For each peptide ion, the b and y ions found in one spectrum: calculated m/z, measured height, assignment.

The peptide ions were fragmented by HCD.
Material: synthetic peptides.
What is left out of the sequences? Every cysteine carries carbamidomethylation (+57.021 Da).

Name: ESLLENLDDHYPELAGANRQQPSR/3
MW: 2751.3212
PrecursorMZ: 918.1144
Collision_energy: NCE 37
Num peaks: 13
175.119 34 y1
217.082 22 b2
330.166 15 b3
359.204 12 y3
599.326 11 y11^2+
712.374 69 y13^2+
793.905 34 y14^2+
862.435 100 y15^2+
919.948 48 y16^2+
977.462 26 y17^2+
1034.004 15 y18^2+
1091.025 17 y19^2+
1155.547 20 y20^2+

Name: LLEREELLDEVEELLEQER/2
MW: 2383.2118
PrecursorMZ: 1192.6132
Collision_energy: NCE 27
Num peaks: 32
175.119 22 y1
304.162 3 y2
432.220 18 y3
512.319 7 b4
561.263 4 y4
641.362 4 b5
670.359 3 b11^2+
674.347 5 y5
770.404 14 b6
787.431 16 y6
799.401 5 b13^2+
883.488 3 b7
916.473 15 y7
996.572 8 b8
1015.008 46 y16^2+
1045.516 9 y8
1079.529 8 y17^2+
1111.599 100 b9
1136.071 4 y18^2+
1144.584 16 y9
1240.642 11 b10
1273.627 86 y10
1339.710 4 b11
1388.654 14 y11
1468.753 14 b12
1501.738 9 y12
1597.796 12 b13
1614.822 12 y13
1710.880 6 b14
1743.865 3 y14
1872.907 9 y15
1953.006 15 b16

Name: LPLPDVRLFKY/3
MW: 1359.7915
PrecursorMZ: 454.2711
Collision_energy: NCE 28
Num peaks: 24
182.081 12 y1
211.144 54 b2
310.176 4 y2
324.228 6 b3
363.719 1 y5^2+
396.242 1 b7^2+
413.253 85 y6^2+
421.281 1 b4
452.784 1 b8^2+
457.245 1 y3
470.766 1 y7^2+
519.293 100 y8^2+
526.319 1 b9^2+
536.308 8 b5
570.329 1 y4
575.835 24 y9^2+
590.366 1 b10^2+
624.361 21 y10^2+
726.430 1 y5
791.477 1 b7
825.498 4 y6
940.525 2 y7
1037.578 20 y8
1150.662 1 y9

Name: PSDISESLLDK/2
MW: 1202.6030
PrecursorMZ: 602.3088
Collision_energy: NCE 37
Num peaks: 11
147.113 100 y1
185.092 60 b2
262.140 28 y2
300.119 74 b3
375.224 32 y3
413.203 14 b4
575.340 19 y5
791.415 47 y7
904.499 20 y8
1019.526 24 y9
1106.558 42 y10

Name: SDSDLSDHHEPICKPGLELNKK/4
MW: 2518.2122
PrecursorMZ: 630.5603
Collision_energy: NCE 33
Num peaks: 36
147.113 23 y1
203.066 100 b2
275.208 7 y2
290.098 8 b3
389.251 6 y3
405.125 13 b4
449.771 35 y8^2+
466.271 6 y12^3+
497.697 3 b9^2+
502.335 8 y4
513.819 8 y9^2+
518.209 5 b5
541.235 1 b14^3+
554.971 3 y14^3+
562.218 5 b10^2+
593.834 13 y10^2+
600.658 13 y15^3+
639.000 4 y16^3+
650.376 3 y11^2+
668.011 25 y17^3+
698.903 40 y12^2+
705.705 23 y18^3+
744.048 17 y19^3+
763.424 6 y13^2+
773.058 54 y20^3+
801.483 12 y7
811.401 13 y21^3+
831.953 8 y14^2+
857.327 2 b8
898.536 85 y8
994.386 2 b9
1001.512 4 y17^2+
1026.631 5 y9
1123.429 3 b10
1186.661 8 y10
1396.798 4 y12

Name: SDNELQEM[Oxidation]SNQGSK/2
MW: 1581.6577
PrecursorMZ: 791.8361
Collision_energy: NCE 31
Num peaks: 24
147.113 11 y1
203.066 16 b2
234.145 13 y2
291.166 46 y3
317.109 31 b3
419.225 18 y4
446.152 100 b4
512.722 3 y9^2+
533.268 22 y5
559.236 30 b5
569.264 8 y10^2+
620.300 51 y6
633.785 1 y11^2+
687.294 9 b6
690.807 4 y12^2+
767.335 51 y7
816.337 9 b7
896.378 92 y8
963.372 3 b8
1024.436 90 y9
1137.521 54 y10
1266.563 10 y11
1292.506 2 b11
1380.606 2 y12